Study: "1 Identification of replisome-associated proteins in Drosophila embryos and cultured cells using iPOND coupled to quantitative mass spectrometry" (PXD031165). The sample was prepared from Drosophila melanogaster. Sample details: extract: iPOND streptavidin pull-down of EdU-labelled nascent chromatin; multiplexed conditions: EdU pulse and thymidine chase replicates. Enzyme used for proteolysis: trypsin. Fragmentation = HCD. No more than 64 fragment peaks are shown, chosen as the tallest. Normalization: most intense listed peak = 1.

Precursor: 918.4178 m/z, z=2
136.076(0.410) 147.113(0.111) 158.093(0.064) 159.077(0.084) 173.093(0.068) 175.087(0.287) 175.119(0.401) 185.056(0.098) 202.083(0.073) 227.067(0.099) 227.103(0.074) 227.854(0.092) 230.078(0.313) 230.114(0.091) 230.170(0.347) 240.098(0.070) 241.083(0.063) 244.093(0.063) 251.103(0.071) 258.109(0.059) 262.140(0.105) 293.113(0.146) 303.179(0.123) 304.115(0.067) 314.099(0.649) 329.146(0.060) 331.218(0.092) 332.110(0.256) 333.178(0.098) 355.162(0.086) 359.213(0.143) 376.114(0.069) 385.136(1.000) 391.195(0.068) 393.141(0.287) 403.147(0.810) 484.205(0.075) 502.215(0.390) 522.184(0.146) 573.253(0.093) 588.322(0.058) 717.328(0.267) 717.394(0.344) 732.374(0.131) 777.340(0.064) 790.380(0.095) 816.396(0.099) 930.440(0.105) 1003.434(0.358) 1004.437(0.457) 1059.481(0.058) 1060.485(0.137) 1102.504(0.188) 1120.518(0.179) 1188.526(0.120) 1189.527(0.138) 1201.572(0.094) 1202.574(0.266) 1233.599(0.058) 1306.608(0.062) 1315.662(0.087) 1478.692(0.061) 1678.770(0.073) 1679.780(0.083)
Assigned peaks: {"y1 +R": 175.119, "y3 +SE": 391.195, "y6 +QEE": 777.340, "y8 +PE": 1003.434, "y9 +V": 1102.504, "y10 +V": 1201.572, "b2 +ND": 230.078, "b3 +Y": 393.141, "b4 +E": 522.184, "y1-NH3": 158.093, "b3-NH3": 376.114, "a2": 202.083, "PEQ internal": 355.162, "PEQE internal": 484.205, "immonium Y": 136.076}
Suggested sequence: NDYEIVVPEQEESER (almost certain)
Modified residues: none | Chemical formula: C77H118N20O32 | Theoretical neutral mass: 1834.8221 Da | Precursor error: -0.6 ppm | Observed mass: 1834.821 Da